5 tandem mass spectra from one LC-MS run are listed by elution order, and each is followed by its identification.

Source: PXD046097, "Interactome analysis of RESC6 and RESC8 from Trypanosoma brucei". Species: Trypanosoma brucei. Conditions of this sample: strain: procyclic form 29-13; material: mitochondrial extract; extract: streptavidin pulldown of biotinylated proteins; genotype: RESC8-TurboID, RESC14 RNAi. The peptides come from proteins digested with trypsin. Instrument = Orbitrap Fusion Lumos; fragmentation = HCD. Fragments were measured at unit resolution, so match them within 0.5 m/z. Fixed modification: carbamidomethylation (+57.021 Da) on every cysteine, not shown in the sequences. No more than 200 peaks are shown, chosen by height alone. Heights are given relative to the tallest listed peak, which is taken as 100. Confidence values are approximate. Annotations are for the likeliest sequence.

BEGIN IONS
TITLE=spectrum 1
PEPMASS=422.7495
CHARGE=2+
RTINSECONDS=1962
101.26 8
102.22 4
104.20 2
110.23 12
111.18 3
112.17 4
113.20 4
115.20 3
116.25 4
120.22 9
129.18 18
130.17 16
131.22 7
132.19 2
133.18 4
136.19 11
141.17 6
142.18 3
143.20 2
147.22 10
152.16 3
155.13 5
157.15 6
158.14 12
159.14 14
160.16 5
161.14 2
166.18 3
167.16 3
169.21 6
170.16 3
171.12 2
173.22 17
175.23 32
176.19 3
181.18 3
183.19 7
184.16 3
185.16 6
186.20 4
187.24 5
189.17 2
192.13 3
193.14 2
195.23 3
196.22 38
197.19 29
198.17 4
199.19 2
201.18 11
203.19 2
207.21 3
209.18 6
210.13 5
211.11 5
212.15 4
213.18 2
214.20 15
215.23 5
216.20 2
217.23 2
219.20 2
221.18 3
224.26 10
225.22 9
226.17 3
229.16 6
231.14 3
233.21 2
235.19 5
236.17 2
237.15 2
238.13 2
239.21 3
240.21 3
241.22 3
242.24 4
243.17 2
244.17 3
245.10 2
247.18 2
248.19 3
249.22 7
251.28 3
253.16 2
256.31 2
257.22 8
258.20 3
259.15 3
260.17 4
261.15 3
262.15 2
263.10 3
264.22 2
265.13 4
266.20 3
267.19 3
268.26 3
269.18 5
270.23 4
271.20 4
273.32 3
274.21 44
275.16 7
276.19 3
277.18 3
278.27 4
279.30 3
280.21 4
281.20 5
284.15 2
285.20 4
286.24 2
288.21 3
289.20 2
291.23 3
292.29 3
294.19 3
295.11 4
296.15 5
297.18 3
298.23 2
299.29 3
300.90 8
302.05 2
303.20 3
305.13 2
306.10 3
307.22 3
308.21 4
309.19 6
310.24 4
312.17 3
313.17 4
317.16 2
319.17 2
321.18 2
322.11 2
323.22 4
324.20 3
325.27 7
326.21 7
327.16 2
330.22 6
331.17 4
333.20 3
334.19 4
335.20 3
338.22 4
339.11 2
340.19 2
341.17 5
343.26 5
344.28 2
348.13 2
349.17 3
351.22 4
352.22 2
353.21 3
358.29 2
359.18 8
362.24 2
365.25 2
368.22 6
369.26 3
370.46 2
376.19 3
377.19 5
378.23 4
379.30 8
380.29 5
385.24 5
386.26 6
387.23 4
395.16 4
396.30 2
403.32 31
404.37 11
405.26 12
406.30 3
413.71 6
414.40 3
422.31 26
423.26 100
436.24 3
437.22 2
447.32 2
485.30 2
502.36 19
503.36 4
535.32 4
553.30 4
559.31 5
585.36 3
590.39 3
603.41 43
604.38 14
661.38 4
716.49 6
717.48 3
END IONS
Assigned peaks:
175.23,y(1)
274.21,y(2)
403.32,y(3)
502.36,y(4)
603.41,y(5)
716.49,y(6)
242.24,b(2)
343.26,b(3)
157.15,y(1)-H2O
158.14,y(1)-NH3
257.22,y(2)-NH3
385.24,y(3)-H2O
386.26,y(3)-NH3
224.26,b(2)-H2O
325.27,b(3)-H2O
326.21,b(3)-NH3
214.20,a(2)
404.37,y(3) 13C
503.36,y(4) 13C
604.38,y(5) 13C
717.48,y(6) 13C
Rank 1: QLTVEVR
Estimated probability: 99%
Could also be: none
Modified residues: none | Protein's organism: Trypanosoma brucei | Neutral mass: 843.484 Da

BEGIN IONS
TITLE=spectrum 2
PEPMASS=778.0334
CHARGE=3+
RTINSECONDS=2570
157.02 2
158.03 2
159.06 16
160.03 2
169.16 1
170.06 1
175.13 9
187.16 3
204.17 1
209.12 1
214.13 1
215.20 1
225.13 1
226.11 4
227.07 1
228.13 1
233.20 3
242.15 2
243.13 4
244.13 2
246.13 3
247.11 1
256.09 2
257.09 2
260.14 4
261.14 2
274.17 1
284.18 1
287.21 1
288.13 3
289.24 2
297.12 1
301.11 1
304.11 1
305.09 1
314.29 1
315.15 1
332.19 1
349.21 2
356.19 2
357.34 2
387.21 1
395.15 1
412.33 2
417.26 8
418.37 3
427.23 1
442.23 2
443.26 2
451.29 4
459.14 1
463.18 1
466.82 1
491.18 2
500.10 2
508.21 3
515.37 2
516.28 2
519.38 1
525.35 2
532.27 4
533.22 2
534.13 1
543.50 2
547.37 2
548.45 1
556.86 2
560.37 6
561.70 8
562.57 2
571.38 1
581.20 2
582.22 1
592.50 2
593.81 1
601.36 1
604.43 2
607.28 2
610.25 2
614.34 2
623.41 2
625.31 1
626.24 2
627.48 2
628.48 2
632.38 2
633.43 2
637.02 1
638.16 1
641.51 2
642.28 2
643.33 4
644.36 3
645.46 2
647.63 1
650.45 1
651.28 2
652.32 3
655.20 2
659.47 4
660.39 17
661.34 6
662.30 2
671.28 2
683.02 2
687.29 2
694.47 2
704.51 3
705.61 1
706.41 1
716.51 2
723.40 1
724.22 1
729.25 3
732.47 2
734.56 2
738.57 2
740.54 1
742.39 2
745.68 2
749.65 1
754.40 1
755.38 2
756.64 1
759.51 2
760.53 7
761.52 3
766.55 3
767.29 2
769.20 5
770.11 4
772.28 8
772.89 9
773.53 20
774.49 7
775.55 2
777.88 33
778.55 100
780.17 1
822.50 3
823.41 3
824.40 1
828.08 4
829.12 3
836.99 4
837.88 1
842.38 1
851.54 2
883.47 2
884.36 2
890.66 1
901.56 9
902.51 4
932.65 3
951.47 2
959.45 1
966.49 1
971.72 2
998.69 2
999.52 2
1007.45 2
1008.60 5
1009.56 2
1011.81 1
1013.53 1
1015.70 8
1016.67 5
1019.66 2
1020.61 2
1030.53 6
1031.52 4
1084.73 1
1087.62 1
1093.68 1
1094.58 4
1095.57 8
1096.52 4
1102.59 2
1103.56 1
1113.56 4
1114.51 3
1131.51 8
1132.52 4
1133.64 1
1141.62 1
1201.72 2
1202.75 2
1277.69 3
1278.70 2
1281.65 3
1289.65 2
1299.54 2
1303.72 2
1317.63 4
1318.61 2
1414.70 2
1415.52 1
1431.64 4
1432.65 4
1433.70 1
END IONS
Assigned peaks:
175.13,y(1)
304.11,y(2)
417.26,y(3)
532.27,y(4)
660.39,y(5)
773.53,y(6)
901.56,y(7)
1015.70,y(8)
1201.72,y(9)
1030.53,b(8)
1131.51,b(9)
1317.63,b(10)
659.47,b(10)^2+
836.99,b(13)^2+
226.11,b(2)-H2O
356.19,b(3)-NH3
754.40,b(6)-H2O
159.06,W immonium
418.37,y(3) 13C
533.22,y(4) 13C
661.34,y(5) 13C
774.49,y(6) 13C
902.51,y(7) 13C
1016.67,y(8) 13C
1031.52,b(8) 13C
1132.52,b(9) 13C
1202.75,y(9) 13C
1318.61,b(10) 13C
Rank 1: ENEDRQEETWNKIQDLER
Estimated probability: 99%
Could also be: none
Modified residues: none | Protein's organism: Trypanosoma brucei | Neutral mass: 2331.078 Da

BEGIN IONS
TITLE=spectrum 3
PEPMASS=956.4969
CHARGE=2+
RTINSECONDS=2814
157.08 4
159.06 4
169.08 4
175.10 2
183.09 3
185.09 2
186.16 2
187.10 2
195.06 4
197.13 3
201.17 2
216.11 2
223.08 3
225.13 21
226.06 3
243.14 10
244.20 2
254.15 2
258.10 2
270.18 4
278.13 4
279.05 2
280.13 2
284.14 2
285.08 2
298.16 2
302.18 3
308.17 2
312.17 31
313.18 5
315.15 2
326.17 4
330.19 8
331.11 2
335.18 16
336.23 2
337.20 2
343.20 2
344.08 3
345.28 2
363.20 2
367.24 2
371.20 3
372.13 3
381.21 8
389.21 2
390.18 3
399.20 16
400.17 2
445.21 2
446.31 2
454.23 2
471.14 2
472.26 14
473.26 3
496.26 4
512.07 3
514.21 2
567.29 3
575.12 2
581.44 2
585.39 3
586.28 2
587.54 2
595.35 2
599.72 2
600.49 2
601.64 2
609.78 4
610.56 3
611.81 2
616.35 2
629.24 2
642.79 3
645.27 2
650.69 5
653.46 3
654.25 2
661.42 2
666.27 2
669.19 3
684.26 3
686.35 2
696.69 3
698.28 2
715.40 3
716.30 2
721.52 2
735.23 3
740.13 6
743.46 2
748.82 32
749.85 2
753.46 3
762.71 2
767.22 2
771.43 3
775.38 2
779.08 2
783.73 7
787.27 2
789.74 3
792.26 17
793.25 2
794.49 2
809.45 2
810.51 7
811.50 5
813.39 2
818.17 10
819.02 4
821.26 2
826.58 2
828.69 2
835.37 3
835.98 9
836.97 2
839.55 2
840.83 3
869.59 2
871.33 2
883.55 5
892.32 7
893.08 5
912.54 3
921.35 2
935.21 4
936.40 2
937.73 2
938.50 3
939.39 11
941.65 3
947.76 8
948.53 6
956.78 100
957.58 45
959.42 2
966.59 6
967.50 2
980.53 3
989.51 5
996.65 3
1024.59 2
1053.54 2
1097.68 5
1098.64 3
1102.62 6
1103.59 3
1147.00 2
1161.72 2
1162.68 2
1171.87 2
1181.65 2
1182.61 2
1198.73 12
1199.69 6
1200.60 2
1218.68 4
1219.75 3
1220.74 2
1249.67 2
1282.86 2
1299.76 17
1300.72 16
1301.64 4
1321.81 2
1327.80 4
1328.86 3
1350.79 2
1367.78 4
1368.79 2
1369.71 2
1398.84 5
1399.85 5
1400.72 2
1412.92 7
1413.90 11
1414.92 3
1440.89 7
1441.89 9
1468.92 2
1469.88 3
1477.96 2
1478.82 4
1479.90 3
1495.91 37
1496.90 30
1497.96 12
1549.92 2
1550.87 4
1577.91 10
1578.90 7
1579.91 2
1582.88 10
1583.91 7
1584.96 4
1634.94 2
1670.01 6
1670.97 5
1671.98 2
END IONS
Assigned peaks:
278.13,y(2)
335.18,y(3)
472.26,y(4)
810.51,y(7)
966.59,y(8)
1097.68,y(9)
1198.73,y(10)
1299.76,y(11)
650.69,y(11)^2+
1398.84,y(12)
1495.91,y(13)
748.82,y(13)^2+
1582.88,y(14)
792.26,y(14)^2+
1670.01,y(15)
892.32,y(16)^2+
243.14,b(2)
330.19,b(3)
1102.62,b(10)
1327.80,b(12)
1440.89,b(13)
1577.91,b(14)
1634.94,b(15)
818.17,b(15)^2+
567.29,y(5)-H2O
1478.82,y(13)-NH3
225.13,b(2)-H2O
312.17,b(3)-H2O
399.20,b(4)-H2O
496.26,b(5)-H2O
595.35,b(6)-H2O
1182.61,b(11)-NH3
302.18,a(3)
1549.92,a(14)
947.76,p-H2O^2+
400.17,b(4)-H2O 13C
473.26,y(4) 13C
967.50,y(8) 13C
1098.64,y(9) 13C
1103.59,b(10) 13C
1300.72,y(11) 13C
1328.86,b(12) 13C
1399.85,y(12) 13C
1479.90,y(13)-NH3 13C
1496.90,y(13) 13C
1578.90,b(14) 13C
1583.91,y(14) 13C
1670.97,y(15) 13C
Rank 1: [Acetyl]-SLSSPVTTMRPQLHGMK
Estimated probability: 99%
Could also be: none
Modified residues: acetylation on the N-terminus | Protein's organism: Trypanosoma brucei | Neutral mass: 1910.979 Da

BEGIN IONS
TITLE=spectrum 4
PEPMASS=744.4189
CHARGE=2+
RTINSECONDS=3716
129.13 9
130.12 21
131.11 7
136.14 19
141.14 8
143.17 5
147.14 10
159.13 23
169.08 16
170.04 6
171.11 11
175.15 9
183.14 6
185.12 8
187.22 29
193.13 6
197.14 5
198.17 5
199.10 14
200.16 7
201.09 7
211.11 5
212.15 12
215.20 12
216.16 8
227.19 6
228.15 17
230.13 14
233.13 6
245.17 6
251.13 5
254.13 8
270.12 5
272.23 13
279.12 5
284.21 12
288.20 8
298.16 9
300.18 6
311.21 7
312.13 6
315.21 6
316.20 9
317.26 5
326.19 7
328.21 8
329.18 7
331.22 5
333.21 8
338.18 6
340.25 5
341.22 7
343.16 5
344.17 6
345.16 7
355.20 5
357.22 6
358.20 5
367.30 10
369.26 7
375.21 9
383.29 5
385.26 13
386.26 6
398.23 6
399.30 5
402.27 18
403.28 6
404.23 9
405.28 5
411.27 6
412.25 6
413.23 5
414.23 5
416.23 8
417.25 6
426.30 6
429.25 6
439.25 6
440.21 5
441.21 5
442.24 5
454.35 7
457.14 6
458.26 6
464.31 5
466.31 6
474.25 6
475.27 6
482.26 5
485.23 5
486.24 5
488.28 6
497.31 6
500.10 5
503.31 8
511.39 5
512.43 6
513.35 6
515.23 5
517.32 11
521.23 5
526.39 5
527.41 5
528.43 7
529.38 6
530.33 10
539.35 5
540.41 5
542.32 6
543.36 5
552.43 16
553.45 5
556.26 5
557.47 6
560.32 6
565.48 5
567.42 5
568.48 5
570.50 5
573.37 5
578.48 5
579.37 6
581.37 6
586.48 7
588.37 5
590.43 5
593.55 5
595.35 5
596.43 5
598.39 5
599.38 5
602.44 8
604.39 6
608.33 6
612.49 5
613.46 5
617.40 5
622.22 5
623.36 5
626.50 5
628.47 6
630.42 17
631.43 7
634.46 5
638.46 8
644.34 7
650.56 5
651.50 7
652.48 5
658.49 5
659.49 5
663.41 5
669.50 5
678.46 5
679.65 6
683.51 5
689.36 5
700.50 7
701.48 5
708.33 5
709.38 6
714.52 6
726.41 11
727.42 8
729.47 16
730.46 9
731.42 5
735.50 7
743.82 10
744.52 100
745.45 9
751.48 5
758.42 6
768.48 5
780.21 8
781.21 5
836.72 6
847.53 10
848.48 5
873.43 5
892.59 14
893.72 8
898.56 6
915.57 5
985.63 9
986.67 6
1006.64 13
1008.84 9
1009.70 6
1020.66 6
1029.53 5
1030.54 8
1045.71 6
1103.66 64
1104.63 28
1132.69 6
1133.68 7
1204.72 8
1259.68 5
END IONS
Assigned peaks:
175.15,y(1)
331.22,y(3)
402.27,y(4)
517.32,y(5)
630.42,y(6)
729.47,y(7)
892.59,y(8)
1006.64,y(9)
1103.66,y(10)
1204.72,y(11)
171.11,b(2)
284.21,b(3)
385.26,b(4)
482.26,b(5)
596.43,b(6)
215.20,y(2)-NH3
613.46,y(6)-NH3
367.30,b(4)-H2O
464.31,b(5)-H2O
578.48,b(6)-H2O
579.37,b(6)-NH3
143.17,a(2)
454.35,a(5)
735.50,p-H2O^2+
136.14,Y immonium
403.28,y(4) 13C
631.43,y(6) 13C
730.46,y(7) 13C
893.72,y(8) 13C
1104.63,y(10) 13C
Rank 1: LGLTPNYVLDAVGR
Estimated probability: 99%
Could also be: none
Modified residues: none | Protein's organism: Trypanosoma brucei | Neutral mass: 1486.823 Da

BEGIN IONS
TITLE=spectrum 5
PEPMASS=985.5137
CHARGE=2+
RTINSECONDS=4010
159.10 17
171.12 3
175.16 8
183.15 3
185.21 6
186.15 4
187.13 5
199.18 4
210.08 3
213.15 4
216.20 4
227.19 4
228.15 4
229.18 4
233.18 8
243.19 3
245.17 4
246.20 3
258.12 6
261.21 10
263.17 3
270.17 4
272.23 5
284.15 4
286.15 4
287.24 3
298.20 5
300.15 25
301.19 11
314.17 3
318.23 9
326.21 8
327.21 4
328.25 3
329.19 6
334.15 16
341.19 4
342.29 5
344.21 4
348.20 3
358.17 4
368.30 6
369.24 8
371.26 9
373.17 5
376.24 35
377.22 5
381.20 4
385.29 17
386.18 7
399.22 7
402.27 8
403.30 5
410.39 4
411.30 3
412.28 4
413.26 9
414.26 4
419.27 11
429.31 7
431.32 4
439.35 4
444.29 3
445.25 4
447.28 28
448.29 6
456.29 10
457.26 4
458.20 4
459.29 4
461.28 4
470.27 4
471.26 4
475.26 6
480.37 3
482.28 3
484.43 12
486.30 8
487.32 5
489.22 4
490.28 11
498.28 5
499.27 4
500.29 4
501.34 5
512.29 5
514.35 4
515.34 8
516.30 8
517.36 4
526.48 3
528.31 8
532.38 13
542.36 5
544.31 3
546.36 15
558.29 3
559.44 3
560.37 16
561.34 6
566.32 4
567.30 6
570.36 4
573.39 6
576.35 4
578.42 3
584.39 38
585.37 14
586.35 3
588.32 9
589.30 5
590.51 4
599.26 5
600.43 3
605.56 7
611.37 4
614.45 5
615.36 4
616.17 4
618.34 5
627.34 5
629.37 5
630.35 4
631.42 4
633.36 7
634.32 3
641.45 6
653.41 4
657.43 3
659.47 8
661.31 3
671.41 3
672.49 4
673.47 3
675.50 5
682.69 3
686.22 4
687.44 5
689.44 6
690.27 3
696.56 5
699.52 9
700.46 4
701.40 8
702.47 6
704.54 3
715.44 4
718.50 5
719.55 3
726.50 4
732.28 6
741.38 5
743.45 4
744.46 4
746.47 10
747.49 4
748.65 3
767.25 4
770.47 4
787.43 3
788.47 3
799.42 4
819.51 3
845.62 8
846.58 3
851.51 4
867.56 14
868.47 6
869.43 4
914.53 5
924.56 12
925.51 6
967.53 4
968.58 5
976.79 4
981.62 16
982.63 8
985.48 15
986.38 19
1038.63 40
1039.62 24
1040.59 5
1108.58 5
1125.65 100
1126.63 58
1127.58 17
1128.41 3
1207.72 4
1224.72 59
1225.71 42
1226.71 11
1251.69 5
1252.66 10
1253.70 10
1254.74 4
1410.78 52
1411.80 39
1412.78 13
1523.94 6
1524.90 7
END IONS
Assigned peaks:
175.16,y(1)
385.29,y(3)
456.29,y(4)
584.39,y(5)
699.52,y(6)
770.47,y(7)
867.56,y(8)
924.56,y(9)
981.62,y(10)
1038.63,y(11)
1125.65,y(12)
1224.72,y(13)
1410.78,y(14)
1523.94,y(15)
261.21,b(2)
376.24,b(3)
447.28,b(4)
560.37,b(5)
746.47,b(6)
368.30,y(3)-NH3
439.35,y(4)-NH3
1108.58,y(12)-NH3
243.19,b(2)-H2O
429.31,b(4)-H2O
542.36,b(5)-H2O
914.53,b(8)-H2O
233.18,a(2)
348.20,a(3)
419.27,a(4)
532.38,a(5)
718.50,a(6)
159.10,W immonium
377.22,b(3) 13C
448.29,b(4) 13C
561.34,b(5) 13C
585.37,y(5) 13C
700.46,y(6) 13C
747.49,b(6) 13C
868.47,y(8) 13C
925.51,y(9) 13C
982.63,y(10) 13C
1039.62,y(11) 13C
1126.63,y(12) 13C
1225.71,y(13) 13C
1411.80,y(14) 13C
1524.90,y(15) 13C
Rank 1: LFDALWVSGGGPADQAPLR
Estimated probability: 99%
Could also be: none
Modified residues: none | Protein's organism: Trypanosoma brucei | Neutral mass: 1969.013 Da